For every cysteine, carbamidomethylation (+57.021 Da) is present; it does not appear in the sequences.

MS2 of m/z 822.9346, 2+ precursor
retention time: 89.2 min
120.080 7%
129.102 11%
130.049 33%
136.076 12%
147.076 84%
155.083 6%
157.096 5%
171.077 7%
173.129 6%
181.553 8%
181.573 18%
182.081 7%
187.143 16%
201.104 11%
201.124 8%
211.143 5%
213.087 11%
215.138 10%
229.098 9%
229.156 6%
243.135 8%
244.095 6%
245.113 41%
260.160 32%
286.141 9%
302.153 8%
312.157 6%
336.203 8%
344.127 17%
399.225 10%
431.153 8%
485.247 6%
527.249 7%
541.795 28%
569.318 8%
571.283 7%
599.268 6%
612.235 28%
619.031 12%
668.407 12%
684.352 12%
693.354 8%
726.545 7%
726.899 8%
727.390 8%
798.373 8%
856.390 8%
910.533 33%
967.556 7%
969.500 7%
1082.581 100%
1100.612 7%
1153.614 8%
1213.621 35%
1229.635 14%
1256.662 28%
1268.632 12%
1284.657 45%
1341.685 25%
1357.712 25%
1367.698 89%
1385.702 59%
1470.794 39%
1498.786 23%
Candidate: VGEIIRLEGDMATIQ
Reliability: 99%
Modified residues: none; Formula: C70H121N19O24S; Monoisotopic mass: 1643.8553 Da; Error: -0.4 ppm; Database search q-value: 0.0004; From protein: V-type proton ATPase catalytic subunit A (ATP6V1A, P38606); Residues: 51-65; Species: Homo sapiens; Measured neutral mass: 1643.855 Da; Order not fixed by the main ion series: V1-G2, I5-R6, L7-E8
Annotated peaks: a2 (129.10), y1-NH3 (130.05), y1 (147.08), b2 (157.10), int TI-CO (187.14), int TI (215.14), y2-NH3 (243.14), y2 (260.16), b3 (286.14), b4 (399.23), b10++ (541.80), b6 (668.41), b13-H2O++ (684.35), b13++ (693.35), b8 (910.53), b9 (967.56), b10 (1082.58), b11 (1213.62), a12 (1256.66), b12 (1284.66), a13 (1357.71), b13-H2O (1367.70), b13 (1385.70), a14 (1470.79), b14 (1498.79)

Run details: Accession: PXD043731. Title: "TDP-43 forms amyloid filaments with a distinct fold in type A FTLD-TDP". The sample derives from Homo sapiens. The digesting enzyme was chymotrypsin. Data were collected with HCD fragmentation on Orbitrap Eclipse.